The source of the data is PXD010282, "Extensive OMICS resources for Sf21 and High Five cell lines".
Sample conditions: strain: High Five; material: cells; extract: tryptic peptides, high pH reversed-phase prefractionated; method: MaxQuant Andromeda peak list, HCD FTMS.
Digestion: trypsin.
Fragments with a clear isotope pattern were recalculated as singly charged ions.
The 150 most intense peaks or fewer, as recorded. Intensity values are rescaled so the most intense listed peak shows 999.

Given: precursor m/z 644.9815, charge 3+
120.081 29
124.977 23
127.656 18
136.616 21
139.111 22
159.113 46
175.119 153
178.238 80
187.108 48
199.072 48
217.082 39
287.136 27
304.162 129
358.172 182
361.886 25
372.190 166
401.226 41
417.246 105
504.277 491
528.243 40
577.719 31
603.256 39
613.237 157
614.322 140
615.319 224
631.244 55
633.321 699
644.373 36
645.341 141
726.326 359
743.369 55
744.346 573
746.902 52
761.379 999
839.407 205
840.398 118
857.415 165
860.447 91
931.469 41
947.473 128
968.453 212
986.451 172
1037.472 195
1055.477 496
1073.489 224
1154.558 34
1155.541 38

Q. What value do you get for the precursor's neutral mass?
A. M = (m/z − 1.00728) × 3 = 1931.923 Da.

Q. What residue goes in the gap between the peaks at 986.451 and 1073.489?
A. The interval measures 87.038 and matches serine (S), residue mass 87.032.

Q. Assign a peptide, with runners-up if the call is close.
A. ESNYHLLESVQESLER
Match confidence: 99%
Other candidates: nothing close

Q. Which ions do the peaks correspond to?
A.
159.113 int. SV-28
175.119 y1
187.108 int. SV
199.072 b2-18
217.082 b2
287.136 y2-17
304.162 y2
372.190 y6-18^2+
417.246 y3
504.277 y4
528.243 b9-18^2+
603.256 a5
613.237 b5-18
631.244 b5
633.321 y5
726.326 b6-18
743.369 y6-18
744.346 y6-17
761.379 y6
839.407 b7-18
857.415 b7
860.447 y7
947.473 y8
968.453 b8-18
986.451 b8
1055.477 b9-18
1073.489 b9
1154.558 b10-18
1155.541 b10-17

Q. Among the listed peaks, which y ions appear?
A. y1, y2, y3, y4, y5, y6, y7 and y8.

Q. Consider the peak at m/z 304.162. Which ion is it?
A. Ion: y2. m/z: 304.162. Corresponds to the last 2 residues (ER), charge 1+.

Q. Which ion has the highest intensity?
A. At m/z 761.379: y6, corresponding to the last 6 residues (QESLER), charge 1+.

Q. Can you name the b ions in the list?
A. b2, b5, b7, b8 and b9.